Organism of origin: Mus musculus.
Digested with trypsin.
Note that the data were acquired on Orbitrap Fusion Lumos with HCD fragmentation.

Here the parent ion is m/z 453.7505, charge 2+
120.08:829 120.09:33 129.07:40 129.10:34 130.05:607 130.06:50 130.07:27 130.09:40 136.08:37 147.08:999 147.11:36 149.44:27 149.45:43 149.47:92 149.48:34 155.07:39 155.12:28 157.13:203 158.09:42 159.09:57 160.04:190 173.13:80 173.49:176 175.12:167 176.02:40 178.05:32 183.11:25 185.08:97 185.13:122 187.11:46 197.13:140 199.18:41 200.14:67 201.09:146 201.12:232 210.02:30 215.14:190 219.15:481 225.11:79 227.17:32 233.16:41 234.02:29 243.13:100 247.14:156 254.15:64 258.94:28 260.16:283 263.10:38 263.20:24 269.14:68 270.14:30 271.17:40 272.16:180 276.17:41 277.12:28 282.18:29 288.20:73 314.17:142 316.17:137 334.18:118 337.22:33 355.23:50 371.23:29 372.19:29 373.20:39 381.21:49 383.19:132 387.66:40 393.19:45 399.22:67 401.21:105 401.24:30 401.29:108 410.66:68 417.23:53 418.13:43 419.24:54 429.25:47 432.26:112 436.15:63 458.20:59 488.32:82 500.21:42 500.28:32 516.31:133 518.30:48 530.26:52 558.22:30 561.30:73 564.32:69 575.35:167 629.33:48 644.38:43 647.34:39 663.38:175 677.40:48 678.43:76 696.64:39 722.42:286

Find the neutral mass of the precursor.
905.486 Da = 2 × (m/z − 1.00728).

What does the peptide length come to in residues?
The peptide is 8 residues long.

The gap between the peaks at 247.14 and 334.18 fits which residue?
Observed difference: 87.04. Matching residue: serine (S). Residue mass: 87.03.

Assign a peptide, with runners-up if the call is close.
FVSLAELQ
Confidence: 0.95

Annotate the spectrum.
F immonium at 120.08; y1-H2O at 129.07; y1-NH3 at 130.05; y1 at 147.08; a2 at 219.15; y2-NH3 at 243.13; b2 at 247.14; int. SLA-H2O at 254.15; y2 at 260.16; int. SLA at 272.16; int. LAE at 314.17; b3-H2O at 316.17; b3 at 334.18; int. VSLA at 371.23; b4-H2O at 429.25; b5-H2O at 500.28; b6-H2O at 629.33; b6 at 647.34

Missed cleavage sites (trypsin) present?
None present.

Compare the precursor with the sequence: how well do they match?
The error is +0.7 ppm, given a calculated m/z of 453.7502.

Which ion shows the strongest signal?
m/z 147.08 corresponds to y1, i.e. the last residue (Q), charge 1+.